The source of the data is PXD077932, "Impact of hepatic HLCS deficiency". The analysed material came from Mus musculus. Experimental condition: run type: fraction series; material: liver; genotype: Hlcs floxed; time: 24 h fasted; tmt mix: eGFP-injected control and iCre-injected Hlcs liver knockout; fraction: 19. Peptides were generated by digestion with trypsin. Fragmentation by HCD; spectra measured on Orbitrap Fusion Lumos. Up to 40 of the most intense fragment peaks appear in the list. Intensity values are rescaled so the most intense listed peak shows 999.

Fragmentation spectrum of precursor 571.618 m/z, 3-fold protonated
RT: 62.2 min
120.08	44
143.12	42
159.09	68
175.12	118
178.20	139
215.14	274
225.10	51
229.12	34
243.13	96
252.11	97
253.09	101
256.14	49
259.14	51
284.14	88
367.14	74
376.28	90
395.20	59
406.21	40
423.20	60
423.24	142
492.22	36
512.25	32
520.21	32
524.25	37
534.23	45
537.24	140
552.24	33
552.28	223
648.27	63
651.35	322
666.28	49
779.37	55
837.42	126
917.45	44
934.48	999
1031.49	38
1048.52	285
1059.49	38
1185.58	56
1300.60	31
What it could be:
1. LEGIDHNPWVEFTR (99%)
Chemical formula: C78H113N21O23
Theoretical neutral mass: 1711.8318 Da
Bonds covered: 10 of 13
Protein match: Kynurenine--oxoglutarate transaminase 1 (Kyat1, Q8BTY1)
Location: 10-23
Residues the ladder does not order: L1-E2, G3-I4, F12-T13
Annotation:
120.08	44 "imm F"
143.12	42 "?"
159.09	68 "imm W"
175.12	118 "y1"
178.20	139 "?"
215.14	274 "a2"
225.10	51 "int. DH-CO"
229.12	34 "int. ID"
243.13	96 "b2"
252.11	97 "int. HN"
253.09	101 "int. DH"
256.14	49 "int. PW-CO"
259.14	51 "y2-NH3"
284.14	88 "int. PW"
367.14	74 "int. DHN"
376.28	90 "?"
395.20	59 "?"
406.21	40 "y3-NH3"
423.20	60 "int. GIDH"
423.24	142 "y3"
492.22	36 "?"
512.25	32 "int. PWVE"
520.21	32 "?"
524.25	37 "?"
534.23	45 "?"
537.24	140 "?"
552.24	33 "?"
552.28	223 "y4"
648.27	63 "?"
651.35	322 "y5"
666.28	49 "?"
779.37	55 "b7"
837.42	126 "y6"
917.45	44 "y7-NH3"
934.48	999 "y7"
1031.49	38 "y8-NH3"
1048.52	285 "y8"
1059.49	38 "?"
1185.58	56 "y9"
1300.60	31 "y10"